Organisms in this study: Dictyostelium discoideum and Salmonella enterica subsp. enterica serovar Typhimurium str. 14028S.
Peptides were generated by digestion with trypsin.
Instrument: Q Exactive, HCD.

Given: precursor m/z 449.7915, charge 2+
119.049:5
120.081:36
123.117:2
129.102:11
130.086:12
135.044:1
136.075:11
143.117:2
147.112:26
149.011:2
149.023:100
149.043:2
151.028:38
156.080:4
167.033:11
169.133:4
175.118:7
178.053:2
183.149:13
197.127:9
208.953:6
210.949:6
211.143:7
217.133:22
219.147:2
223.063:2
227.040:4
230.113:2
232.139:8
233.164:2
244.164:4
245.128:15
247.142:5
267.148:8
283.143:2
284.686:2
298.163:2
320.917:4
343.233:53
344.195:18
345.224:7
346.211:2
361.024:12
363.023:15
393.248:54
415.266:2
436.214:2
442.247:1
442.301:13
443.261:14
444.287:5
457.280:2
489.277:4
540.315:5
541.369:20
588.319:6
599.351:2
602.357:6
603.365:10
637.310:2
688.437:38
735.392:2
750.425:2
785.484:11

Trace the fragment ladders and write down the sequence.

The neutral mass of the precursor (m/z 449.7915, 2+) is 897.568 Da.

In the y series, reading runs from the C-terminus and begins at water plus a proton (19.018):
y1 147.112: +128.094 = K
y3 343.233: +196.121 = a gap, perhaps P + V
y4 442.301: +99.068 = V
y5 541.369: +99.068 = V
y6 688.437: +147.068 = F
y7 785.484: +97.047 = P
From the final y ion to the full peptide (MH+): 113.09 = L/I

b ions read from the N-terminal end; the starting point is a proton (1.007):
b2 211.143: +210.136 = a gap, perhaps L/I + P
b4 457.280: +246.137 = a gap, perhaps F + V

The steps fix LPFVV[196.121]K, where a mass stands for residues that they leave open. L stands for leucine or isoleucine, which have the same mass.

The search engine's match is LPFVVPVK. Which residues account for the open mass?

The gap of 196.121 is PV, calculated 196.121.
Its calculated mass is 897.569 Da, and the precursor gives 897.568.

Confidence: very strong
Ions assigned: Imm-F = 120.081, y1-H2O = 129.102, y1-NH3 = 130.086, y1 = 147.112, VP-CO internal = 169.133, a2 = 183.149, VP internal = 197.127, b2 = 211.143, PF-CO internal = 217.133, FV-CO internal = 219.147, PF internal = 245.128, FV internal = 247.142, y3 = 343.233, PFV internal = 344.195, FVV internal = 346.211, y7²⁺ = 393.248, y4 = 442.301, PFVV internal = 443.261, b4 = 457.280, PFVVP internal = 540.315, y5 = 541.369, y6 = 688.437, y7 = 785.484